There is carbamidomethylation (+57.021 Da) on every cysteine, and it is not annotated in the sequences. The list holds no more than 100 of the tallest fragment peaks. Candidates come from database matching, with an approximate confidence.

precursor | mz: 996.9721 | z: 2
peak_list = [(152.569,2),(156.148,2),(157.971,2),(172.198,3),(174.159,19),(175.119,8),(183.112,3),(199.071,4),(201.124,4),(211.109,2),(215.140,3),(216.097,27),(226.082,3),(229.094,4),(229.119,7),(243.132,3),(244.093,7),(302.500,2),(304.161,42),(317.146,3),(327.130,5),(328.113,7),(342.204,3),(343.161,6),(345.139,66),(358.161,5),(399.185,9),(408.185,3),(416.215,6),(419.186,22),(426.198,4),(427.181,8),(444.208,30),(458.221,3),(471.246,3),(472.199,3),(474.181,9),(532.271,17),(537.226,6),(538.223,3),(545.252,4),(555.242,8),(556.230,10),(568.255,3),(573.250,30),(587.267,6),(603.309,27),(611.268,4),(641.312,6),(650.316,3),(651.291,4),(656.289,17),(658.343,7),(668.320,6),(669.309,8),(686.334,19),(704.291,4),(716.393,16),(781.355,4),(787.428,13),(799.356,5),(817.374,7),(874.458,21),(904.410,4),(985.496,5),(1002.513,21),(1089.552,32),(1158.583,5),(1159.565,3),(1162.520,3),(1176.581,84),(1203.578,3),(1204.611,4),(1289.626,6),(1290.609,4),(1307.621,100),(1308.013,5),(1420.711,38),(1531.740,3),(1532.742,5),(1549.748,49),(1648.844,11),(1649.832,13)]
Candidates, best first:
* TNEVEIMSSQSALALDER (0.99)
Modifications: none
Formula: C81H137N23O33S
Monoisotopic mass: 1991.9470 Da
Precursor mass error: -8.7 ppm
Backbone bonds with an ion: 16 of 17
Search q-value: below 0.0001
Order not shown by the fragments: T1-N2
Interpreted peaks:
175.119 y_1
199.071 b_2-NH3
201.124 internal EV-CO
211.109 internal EV-H2O
215.140 internal EI-CO
216.097 b_2
226.082 internal NE-H2O
229.119 internal EV
243.132 internal EI
244.093 internal NE
304.161 y_2
317.146 a_3
327.130 b_3-H2O
328.113 b_3-NH3
342.204 internal VEI
343.161 internal NEV
345.139 b_3
358.161 internal EVE
416.215 a_4
419.186 y_3
426.198 b_4-H2O
427.181 b_4-NH3
444.208 b_4
471.246 internal EVEI
532.271 y_4
545.252 a_5
555.242 b_5-H2O
573.250 b_5
603.309 y_5
658.343 a_6
668.320 b_6-H2O
669.309 b_6-NH3
686.334 b_6
716.393 y_6
787.428 y_7
799.356 b_7-H2O
817.374 b_7
874.458 y_8
904.410 b_8
985.496 y_9-NH3
1002.513 y_9
1089.552 y_10
1158.583 y_11-H2O
1159.565 y_11-NH3
1176.581 y_11
1290.609 y_12-NH3
1307.621 y_12
1420.711 y_13
1531.740 y_14-H2O
1532.742 y_14-H2O M+1
1549.748 y_14

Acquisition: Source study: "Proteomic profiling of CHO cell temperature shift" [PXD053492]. Organism: Cricetulus griseus. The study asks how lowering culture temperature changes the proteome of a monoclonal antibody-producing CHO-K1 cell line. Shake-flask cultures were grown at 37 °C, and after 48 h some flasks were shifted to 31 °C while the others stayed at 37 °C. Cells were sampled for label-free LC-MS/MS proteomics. Recorded for this sample: strain: CHO-K1 (monoclonal antibody producing); material: cells; medium: SFM-II; treatment: temperature shift to 31 °C. Protein digestion was performed with trypsin. Mass spectrometer: Orbitrap Eclipse. Fragmentation method: HCD.